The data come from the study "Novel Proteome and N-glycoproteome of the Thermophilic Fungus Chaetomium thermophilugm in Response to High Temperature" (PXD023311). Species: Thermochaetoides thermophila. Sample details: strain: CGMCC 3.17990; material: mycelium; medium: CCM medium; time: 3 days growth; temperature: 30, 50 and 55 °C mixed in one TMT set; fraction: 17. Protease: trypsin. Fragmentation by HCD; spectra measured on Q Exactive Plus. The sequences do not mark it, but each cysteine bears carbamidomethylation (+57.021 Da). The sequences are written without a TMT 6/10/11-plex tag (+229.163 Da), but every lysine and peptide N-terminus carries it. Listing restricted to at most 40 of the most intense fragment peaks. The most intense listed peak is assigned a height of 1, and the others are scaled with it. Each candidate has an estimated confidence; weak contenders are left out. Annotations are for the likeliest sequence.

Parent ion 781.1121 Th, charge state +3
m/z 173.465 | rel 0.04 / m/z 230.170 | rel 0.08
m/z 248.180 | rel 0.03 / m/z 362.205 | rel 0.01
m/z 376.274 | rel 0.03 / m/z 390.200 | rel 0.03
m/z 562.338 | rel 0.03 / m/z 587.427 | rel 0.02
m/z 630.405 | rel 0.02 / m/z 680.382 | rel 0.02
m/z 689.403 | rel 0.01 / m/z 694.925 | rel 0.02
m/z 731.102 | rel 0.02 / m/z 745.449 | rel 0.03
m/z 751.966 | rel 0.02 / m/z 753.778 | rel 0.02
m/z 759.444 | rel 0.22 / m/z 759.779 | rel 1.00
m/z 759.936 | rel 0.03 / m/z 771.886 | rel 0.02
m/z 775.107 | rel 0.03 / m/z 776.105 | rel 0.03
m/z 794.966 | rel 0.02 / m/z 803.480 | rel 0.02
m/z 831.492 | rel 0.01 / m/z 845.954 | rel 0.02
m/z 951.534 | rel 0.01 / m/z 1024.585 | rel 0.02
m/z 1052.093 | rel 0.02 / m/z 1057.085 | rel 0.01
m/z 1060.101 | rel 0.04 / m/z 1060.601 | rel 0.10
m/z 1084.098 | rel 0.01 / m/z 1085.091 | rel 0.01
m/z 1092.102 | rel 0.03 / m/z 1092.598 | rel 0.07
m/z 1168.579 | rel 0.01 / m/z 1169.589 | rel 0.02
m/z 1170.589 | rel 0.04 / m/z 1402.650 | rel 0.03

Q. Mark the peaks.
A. cleaved tag = 230.170, y1 = 376.274, b1 = 587.427, b4^2+ = 630.405, y4-CH4SO = 689.403, b5^2+ = 694.925, b6^2+ = 759.444, p-CH4SO^3+ = 759.779, p-H2O^3+ = 775.107, b7^2+ = 794.966

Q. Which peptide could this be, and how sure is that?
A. KWKEEEATM[Oxidation]EK
Probability correct: 99%

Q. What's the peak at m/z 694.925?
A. The identity of the m/z 694.925 peak is b5^2+: the first 5 residues (KWKEE), charge 2+.

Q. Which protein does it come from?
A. Obg-like ATPase 1 (CTHT_0053310, G0SDX2, Chaetomium thermophilum), residues 319 to 329.

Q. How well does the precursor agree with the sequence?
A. The deviation from the calculated m/z of 781.1130 is -1.1 ppm.